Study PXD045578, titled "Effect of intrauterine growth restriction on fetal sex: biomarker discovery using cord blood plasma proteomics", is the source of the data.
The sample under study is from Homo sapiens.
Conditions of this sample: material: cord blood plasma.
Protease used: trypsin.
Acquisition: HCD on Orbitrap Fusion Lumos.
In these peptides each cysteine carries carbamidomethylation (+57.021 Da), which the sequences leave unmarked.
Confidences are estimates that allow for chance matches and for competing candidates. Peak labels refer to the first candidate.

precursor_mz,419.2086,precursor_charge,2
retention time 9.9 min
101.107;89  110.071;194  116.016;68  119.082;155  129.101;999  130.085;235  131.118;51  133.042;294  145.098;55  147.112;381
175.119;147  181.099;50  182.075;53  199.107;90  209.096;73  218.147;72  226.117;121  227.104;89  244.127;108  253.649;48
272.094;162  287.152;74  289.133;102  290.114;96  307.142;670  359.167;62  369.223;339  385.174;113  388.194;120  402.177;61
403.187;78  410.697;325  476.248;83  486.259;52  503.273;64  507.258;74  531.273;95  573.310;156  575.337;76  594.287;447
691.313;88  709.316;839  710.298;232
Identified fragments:
| m/z | ion |
|---|---|
| 147.112 | y1 +K |
| 307.142 | y2 +C |
| 507.258 | y4 +SL |
| 594.287 | y5 +S |
| 709.316 | y6 +D |
| 244.127 | b2 +KD |
| 531.273 | b5 +SSL |
| 691.313 | b6 +C |
| 129.101 | y1-H2O |
| 130.085 | y1-NH3 |
| 290.114 | y2-NH3 |
| 289.133 | y5-NH3++ |
| 226.117 | b2-H2O |
| 227.104 | b2-NH3 |
| 101.107 | a1 |
| 410.697 | precursor-NH3++ |
| 133.042 | Imm-C(cam) |
Leading candidate: KDSSLCK
Probability: 99%
Modified residues: only the fixed ones | Formula: C33H60N10O13S | Monoisotopic mass: 836.4062 Da | Share of listed intensity explained: 65% | Backbone bonds with an ion: 5 of 6 | Protein match: Serotransferrin (TF, P02787) | Species: Homo sapiens | Observed mass: 836.403 Da